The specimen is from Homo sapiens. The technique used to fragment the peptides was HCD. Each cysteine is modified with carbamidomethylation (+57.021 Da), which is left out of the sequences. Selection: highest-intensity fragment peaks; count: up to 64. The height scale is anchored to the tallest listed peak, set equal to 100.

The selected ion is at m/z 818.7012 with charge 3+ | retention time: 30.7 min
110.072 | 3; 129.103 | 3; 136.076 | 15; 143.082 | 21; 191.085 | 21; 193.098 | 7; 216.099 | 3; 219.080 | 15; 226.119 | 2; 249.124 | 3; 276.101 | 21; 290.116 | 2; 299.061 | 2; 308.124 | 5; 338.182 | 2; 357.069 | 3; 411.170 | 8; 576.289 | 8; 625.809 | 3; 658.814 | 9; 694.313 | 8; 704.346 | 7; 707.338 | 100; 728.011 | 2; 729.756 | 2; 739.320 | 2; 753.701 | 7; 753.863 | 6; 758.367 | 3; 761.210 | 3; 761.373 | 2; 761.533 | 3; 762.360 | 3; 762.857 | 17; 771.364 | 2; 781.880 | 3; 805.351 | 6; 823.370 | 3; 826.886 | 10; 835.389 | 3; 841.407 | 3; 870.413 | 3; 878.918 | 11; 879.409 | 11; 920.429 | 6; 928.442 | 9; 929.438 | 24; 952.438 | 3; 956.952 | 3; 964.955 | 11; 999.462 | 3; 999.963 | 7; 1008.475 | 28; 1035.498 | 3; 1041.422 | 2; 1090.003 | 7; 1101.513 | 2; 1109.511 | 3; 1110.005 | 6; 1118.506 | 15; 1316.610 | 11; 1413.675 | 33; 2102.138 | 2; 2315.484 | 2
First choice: SMGYSATSQQPPQYSHQTHRY - secure
Mods: none
Molecular formula: C105H152N32O35S
Calculated mass: 2453.0819 Da
Precursor mass error: -0.0 ppm
Cleavages seen: 15 of 20
Source protein: Cyclin-dependent kinase 8 (CDK8, P49336)
Residues: 444-464
Taxon: Homo sapiens
Observed mass: 2453.082 Da
Explained peaks: 338.182: y(2), 576.289: y(4), 704.346: y(5), 841.407: y(6), 928.442: y(7), 1316.610: y(10), 658.814: y(10)^2+, 1413.675: y(11), 707.338: y(11)^2+, 771.364: y(12)^2+, 835.389: y(13)^2+, 878.918: y(14)^2+, 929.438: y(15)^2+, 964.955: y(16)^2+, 1008.475: y(17)^2+, 1090.003: y(18)^2+, 1118.506: y(19)^2+, 219.080: b(2), 276.101: b(3), 1041.422: b(10), 762.360: y(12)-18^2+, 762.857: y(12)-17^2+, 826.886: y(13)-17^2+, 870.413: y(14)-17^2+, 920.429: y(15)-18^2+, 999.462: y(17)-18^2+, 999.963: y(17)-17^2+, 1109.511: y(19)-18^2+, 1110.005: y(19)-17^2+, 191.085: a(2), 216.099: internal SQ, 226.119: internal QP, 290.116: internal GYS-18, 308.124: internal GYS, 110.072: immonium H, 136.076: immonium Y